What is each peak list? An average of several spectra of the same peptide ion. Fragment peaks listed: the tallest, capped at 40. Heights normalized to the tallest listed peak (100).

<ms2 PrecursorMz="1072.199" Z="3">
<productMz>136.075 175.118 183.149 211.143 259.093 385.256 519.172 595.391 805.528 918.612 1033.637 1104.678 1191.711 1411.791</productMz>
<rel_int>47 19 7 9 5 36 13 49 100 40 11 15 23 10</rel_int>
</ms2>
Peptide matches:
1. EEYDVFDLIAYASTADGYSADLPLPLPIR | good
Chemical formula: C148H220N32O48; Calculated mass: 3213.5758 Da; Bond coverage: 10 of 28; From protein: Desmocollin-3 (DSC3, Q14574); Protein positions: 204-232; Order taken from the database: Y3-D16, G17-Y18, P23-L24, P25-L26, P27-I28
Labelled peaks: {"805.528": "y7", "595.391": "y5", "136.075": "immonium Y", "918.612": "y8", "385.256": "y3", "1191.711": "y11", "175.118": "y1", "1104.678": "y10", "519.172": "b4-H2O", "1033.637": "y9", "1411.791": "y13", "211.143": "internal-LP", "183.149": "internal-LP-CO", "259.093": "b2"}

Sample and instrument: Organism(s): Homo sapiens. The method of fragmentation was HCD.